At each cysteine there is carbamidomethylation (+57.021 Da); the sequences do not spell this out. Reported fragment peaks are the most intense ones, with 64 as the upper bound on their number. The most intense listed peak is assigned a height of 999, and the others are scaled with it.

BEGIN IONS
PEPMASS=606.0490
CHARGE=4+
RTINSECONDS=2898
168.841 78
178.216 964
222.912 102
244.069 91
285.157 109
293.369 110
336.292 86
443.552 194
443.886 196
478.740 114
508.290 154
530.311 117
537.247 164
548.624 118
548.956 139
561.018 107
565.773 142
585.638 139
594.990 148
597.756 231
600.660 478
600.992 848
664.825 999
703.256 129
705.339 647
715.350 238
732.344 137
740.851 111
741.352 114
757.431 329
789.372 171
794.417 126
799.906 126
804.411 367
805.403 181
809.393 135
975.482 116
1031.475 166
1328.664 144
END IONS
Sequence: K(gg)YMPAVTSTPTVNQHETSTSK
Reliability: strong, 90%
PTMs: a diglycine remnant of ubiquitin on K1
Molecular formula: C102H165N29O37S
Protein match: Pericentriolar material 1 protein (PCM1, Q15154)
Measured neutral mass: 2420.167 Da
Fragment annotation: {"443.55": "y12^3+", "443.89": "y12^3+ iso1", "537.25": "b3", "565.77": "y10^2+", "664.83": "y12^2+", "705.34": "b5", "715.35": "y13^2+", "789.37": "y7", "804.41": "b6", "809.39": "y15^2+", "1031.48": "y9"}

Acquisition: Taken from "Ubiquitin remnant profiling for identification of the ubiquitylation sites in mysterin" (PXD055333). Sample organism: Homo sapiens. Sample details: strain: HEK293T; material: cells; genotype: mysterin wild type overexpression; extract: K-ε-GG ubiquitin remnant peptide enrichment. Enzyme: trypsin. Instrument used: Orbitrap Fusion Lumos. Fragmentation used: HCD.